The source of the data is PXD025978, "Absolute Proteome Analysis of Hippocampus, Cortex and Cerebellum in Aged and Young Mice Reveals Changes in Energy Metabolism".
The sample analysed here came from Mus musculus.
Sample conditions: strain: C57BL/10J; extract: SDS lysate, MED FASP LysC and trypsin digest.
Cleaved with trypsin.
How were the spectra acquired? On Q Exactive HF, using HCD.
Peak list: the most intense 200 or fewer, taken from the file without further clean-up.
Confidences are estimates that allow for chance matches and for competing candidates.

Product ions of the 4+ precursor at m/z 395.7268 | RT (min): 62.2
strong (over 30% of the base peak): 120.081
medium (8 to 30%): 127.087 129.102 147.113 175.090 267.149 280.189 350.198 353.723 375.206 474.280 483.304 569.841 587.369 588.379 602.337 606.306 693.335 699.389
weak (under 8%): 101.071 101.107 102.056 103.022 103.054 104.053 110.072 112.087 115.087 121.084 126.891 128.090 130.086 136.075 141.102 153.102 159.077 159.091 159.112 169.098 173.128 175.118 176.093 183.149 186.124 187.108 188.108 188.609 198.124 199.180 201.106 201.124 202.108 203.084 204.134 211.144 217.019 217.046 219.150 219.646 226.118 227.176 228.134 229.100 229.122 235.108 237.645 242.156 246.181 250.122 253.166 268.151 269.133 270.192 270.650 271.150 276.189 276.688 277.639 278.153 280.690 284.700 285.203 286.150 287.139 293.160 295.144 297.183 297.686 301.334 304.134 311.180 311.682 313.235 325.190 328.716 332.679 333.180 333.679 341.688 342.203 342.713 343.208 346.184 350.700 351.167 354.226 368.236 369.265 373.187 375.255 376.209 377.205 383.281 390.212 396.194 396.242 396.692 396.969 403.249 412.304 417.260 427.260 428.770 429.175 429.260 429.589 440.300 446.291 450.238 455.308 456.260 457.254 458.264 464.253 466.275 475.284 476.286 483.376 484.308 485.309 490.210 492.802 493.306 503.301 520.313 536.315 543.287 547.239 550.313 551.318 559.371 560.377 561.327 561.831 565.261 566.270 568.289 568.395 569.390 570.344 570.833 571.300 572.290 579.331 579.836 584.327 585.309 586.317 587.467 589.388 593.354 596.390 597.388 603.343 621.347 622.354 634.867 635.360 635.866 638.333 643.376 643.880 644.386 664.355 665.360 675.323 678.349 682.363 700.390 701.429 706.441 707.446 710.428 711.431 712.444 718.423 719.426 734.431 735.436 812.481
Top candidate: FFFVRAIPQGGRGK (0.99)
Molecular formula: C75H114N22O16
Theoretical neutral mass: 1578.8783 Da
Bonds covered: 10 of 13
Organism: Mus musculus
Explained peaks: [(147.113, "y1"), (204.134, "y2"), (417.260, "y4"), (474.280, "y5"), (237.645, "y5++"), (602.337, "y6"), (699.389, "y7"), (350.198, "y7++"), (812.481, "y8"), (520.313, "y10++"), (569.841, "y11++"), (643.376, "y12++"), (429.260, "y12+++"), (295.144, "b2"), (129.102, "y1-H2O"), (130.086, "y1-NH3"), (186.124, "y2-H2O"), (187.108, "y2-NH3"), (457.254, "y5-NH3"), (585.309, "y6-NH3"), (293.160, "y6-NH3++"), (682.363, "y7-NH3"), (341.688, "y7-NH3++"), (561.327, "y11-NH3++"), (634.867, "y12-NH3++"), (267.149, "a2"), (183.149, "int IP-CO"), (198.124, "int PQ-CO"), (211.144, "int IP"), (226.118, "int PQ"), (271.150, "int GGR"), (403.249, "int FVR"), (440.300, "int VRAI"), (550.313, "int FFVR"), (101.071, "Imm-Q"), (101.107, "Imm-K"), (112.087, "Imm-R-NH3"), (120.081, "Imm-F"), (121.084, "Imm-F iso1"), (268.151, "a2 iso1"), (350.700, "y7++ iso1"), (475.284, "y5 iso1"), (476.286, "y5 iso2"), (551.318, "int FFVR iso1"), (561.831, "y11-NH3++ iso1"), (570.344, "y11++ iso1"), (586.317, "y6-NH3 iso1"), (603.343, "y6 iso1"), (643.880, "y12++ iso1"), (644.386, "y12++ iso2"), (700.390, "y7 iso1")]